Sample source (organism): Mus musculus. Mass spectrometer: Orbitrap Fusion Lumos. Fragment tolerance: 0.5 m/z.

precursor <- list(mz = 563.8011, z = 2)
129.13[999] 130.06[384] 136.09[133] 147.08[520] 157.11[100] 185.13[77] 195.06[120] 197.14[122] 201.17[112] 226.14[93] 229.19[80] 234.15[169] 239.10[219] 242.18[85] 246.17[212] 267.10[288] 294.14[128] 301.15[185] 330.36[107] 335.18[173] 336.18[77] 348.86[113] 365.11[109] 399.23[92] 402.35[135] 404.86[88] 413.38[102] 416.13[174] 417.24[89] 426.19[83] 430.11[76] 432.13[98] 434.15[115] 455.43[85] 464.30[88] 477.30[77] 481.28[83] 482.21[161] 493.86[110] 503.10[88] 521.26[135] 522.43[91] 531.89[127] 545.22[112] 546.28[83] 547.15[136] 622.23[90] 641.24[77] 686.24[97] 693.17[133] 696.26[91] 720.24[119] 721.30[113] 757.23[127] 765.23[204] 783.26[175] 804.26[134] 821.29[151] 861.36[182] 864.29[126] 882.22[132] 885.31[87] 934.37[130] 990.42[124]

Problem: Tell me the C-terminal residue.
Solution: K (lysine).

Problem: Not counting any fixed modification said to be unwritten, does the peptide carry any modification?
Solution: Yes; oxidation on M7.

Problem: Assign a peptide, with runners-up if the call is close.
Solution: KIQASSM[+15.9949]AFK
Chance of being right: 0.99

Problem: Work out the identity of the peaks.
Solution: {"147.08": "y1", "294.14": "y2", "365.11": "y3", "686.24": "y6", "757.23": "y7", "885.31": "y8", "242.18": "b2", "129.13": "y1-H2O"}

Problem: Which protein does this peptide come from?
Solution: Transgelin-2 (Tagln2, Q9WVA4), residues 79 to 88.

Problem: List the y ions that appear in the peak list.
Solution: y1, y2, y3, y6, y7 and y8.